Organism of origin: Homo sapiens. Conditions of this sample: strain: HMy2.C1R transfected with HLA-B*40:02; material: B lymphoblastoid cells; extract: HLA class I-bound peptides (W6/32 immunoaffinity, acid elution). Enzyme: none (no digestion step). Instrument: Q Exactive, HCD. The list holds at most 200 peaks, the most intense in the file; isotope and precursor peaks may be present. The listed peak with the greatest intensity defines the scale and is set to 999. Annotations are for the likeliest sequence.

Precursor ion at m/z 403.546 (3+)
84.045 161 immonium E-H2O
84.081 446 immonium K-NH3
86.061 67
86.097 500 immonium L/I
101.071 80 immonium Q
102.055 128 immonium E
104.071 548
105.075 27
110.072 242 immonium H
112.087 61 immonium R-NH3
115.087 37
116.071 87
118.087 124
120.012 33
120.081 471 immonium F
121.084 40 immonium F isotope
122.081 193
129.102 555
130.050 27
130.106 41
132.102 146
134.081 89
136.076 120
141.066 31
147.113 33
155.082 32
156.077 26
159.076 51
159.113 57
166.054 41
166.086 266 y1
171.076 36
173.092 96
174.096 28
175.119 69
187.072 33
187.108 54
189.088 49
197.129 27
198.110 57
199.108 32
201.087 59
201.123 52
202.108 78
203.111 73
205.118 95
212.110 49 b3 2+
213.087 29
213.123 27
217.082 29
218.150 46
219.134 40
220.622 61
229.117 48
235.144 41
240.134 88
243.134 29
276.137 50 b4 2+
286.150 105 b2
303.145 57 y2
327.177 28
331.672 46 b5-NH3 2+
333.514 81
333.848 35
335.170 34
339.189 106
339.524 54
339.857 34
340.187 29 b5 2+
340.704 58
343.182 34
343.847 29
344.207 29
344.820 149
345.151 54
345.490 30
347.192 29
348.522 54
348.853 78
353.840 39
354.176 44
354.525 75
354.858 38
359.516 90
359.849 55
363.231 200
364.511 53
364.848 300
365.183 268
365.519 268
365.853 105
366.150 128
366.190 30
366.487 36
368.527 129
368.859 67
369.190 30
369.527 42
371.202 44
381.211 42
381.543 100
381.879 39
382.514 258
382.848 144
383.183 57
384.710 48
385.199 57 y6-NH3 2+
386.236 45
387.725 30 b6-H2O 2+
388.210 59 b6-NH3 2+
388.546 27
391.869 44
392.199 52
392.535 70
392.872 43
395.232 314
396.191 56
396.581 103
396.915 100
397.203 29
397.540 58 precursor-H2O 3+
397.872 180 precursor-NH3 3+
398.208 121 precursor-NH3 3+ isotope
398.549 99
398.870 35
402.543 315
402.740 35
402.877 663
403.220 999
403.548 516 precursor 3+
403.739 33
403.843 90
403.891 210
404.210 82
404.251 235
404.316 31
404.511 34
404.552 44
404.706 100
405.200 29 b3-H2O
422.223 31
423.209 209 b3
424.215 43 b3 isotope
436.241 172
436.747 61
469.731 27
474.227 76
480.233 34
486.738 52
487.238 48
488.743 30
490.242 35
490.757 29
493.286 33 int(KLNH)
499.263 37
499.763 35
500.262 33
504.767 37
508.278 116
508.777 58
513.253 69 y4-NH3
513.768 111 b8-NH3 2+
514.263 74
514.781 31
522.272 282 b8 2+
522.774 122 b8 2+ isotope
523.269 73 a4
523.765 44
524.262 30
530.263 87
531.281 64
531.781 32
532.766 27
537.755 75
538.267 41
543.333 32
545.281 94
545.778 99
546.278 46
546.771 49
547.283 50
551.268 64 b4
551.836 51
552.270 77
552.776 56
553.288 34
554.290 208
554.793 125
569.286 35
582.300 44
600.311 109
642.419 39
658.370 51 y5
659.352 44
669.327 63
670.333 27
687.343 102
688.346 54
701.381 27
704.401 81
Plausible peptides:
1. REHQKLNHF [99%]
PTMs: none; Elemental formula: C53H81N19O14; Share of listed intensity explained: 25%; Cleavages seen: 6 of 8; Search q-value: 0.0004; Taxon: Homo sapiens; Precursor neutral mass: 1207.616 Da